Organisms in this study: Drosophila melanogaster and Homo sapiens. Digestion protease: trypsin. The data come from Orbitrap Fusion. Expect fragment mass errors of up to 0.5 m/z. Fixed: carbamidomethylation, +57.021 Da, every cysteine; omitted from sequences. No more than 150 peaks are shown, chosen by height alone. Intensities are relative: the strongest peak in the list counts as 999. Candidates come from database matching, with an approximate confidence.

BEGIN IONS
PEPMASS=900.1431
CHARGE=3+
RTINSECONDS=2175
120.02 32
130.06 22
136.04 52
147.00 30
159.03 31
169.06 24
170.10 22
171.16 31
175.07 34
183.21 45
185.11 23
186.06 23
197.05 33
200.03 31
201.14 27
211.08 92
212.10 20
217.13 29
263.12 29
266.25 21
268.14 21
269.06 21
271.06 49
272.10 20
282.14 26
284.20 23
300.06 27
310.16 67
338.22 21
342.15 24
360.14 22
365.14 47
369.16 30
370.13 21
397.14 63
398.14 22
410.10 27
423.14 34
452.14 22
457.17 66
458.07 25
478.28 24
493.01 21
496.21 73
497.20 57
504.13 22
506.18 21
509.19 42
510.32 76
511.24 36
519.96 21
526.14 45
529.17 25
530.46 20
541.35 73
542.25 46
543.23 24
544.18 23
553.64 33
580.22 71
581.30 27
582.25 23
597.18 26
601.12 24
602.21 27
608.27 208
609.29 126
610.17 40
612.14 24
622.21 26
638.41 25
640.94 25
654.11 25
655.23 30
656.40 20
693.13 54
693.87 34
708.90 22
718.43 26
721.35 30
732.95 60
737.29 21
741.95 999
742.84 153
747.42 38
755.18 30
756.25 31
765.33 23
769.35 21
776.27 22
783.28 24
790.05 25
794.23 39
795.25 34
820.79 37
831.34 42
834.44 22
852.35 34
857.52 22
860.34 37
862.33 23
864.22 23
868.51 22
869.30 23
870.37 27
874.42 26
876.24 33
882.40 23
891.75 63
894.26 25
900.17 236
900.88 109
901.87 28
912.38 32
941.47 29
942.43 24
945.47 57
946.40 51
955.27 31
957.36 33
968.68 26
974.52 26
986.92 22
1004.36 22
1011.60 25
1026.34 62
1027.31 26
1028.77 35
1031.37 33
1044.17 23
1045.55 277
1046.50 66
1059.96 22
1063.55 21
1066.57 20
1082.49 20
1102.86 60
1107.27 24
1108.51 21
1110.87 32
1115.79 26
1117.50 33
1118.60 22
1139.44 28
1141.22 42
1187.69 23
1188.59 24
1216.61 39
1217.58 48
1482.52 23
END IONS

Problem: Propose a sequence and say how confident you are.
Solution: VSPLVLPPGISGVPPFDASLNDSTYR (confidence 0.98)

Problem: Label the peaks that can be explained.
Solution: 120.02 = Imm-F | 136.04 = Imm-Y | 175.07 = y1 | 211.08 = y3-H2O++ | 284.20 = b3 | 397.14 = b4 | 398.14 = b4 iso1 | 496.21 = b5 | 526.14 = y4 | 741.95 = y13++ | 755.18 = y6 | 1026.34 = y9 | 1027.31 = y9 iso1 | 1045.55 = y20++ | 1117.50 = b12 | 1118.60 = b12 iso1 | 1216.61 = b13 | 1482.52 = y13

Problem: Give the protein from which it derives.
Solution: LD30865p1 (spen-RB, M9WDZ2, Drosophila melanogaster), residues 574 to 599.

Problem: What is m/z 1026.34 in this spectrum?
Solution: At m/z 1026.34 the ion is y9, which denotes the last 9 residues (ASLNDSTYR), charge 1+.